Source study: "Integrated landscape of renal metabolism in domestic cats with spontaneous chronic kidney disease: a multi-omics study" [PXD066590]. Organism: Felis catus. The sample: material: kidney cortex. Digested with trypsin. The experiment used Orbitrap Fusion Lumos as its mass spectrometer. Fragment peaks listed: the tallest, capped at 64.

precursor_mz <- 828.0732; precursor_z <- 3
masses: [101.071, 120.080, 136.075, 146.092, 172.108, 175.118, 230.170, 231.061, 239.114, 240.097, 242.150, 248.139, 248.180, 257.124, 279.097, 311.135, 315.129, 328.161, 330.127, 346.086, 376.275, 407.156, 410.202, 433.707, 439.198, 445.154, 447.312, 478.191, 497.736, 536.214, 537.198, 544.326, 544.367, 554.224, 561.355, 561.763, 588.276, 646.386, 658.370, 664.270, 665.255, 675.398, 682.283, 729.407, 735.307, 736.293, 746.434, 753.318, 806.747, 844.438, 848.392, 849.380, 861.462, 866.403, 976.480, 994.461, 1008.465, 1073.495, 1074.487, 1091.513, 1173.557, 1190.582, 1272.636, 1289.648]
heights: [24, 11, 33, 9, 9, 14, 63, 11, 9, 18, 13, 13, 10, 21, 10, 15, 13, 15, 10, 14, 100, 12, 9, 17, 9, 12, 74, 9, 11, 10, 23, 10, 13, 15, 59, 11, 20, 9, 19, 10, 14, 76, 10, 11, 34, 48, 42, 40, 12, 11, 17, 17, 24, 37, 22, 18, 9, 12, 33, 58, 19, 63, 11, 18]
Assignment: QFYDQALQQAVVDDDANNAK[TMT6plex], probability 99%
Modified residues: a TMT 6/10/11-plex tag on K20
Calculated monoisotopic mass: 2481.1975 Da
Mass error: +0.1 ppm
Backbone bonds with an ion: 16 of 19
Observed mass: 2481.198 Da
Stretches of unproven order: Q1-Y3, Q9-A10
Peak annotations:
ion	m/z
y1 +K[TMT6plex]	376.275
y2 +A	447.312
y3 +N	561.355
y4 +N	675.398
y5 +A	746.434
y6 +D	861.462
y7 +D	976.480
y8 +D	1091.513
y9 +V	1190.582
y10 +V	1289.648
b3 +QFY	439.198
b4 +D	554.224
b5 +Q	682.283
b6 +A	753.318
b7 +L	866.403
b8 +Q	994.461
y3-NH3	544.326
y4-NH3	658.370
y5-NH3	729.407
y6-NH3	844.438
y8-H2O	1073.495
y8-NH3	1074.487
y9-NH3	1173.557
y10-NH3	1272.636
b4-H2O	536.214
b4-NH3	537.198
b5-H2O	664.270
b5-NH3	665.255
b6-H2O	735.307
b6-NH3	736.293
b7-H2O	848.392
b7-NH3	849.380
a1	101.071
a2	248.139
internal DD	231.061
internal LQ	242.150
internal QQ	257.124
internal YD	279.097
internal DQA	315.129
internal QQA	328.161
internal VDD	330.127
internal DDD	346.086
internal YDQ	407.156
internal VDDD	445.154
internal YDQA	478.191
immonium F	120.080
immonium Y	136.075
whole tag	230.170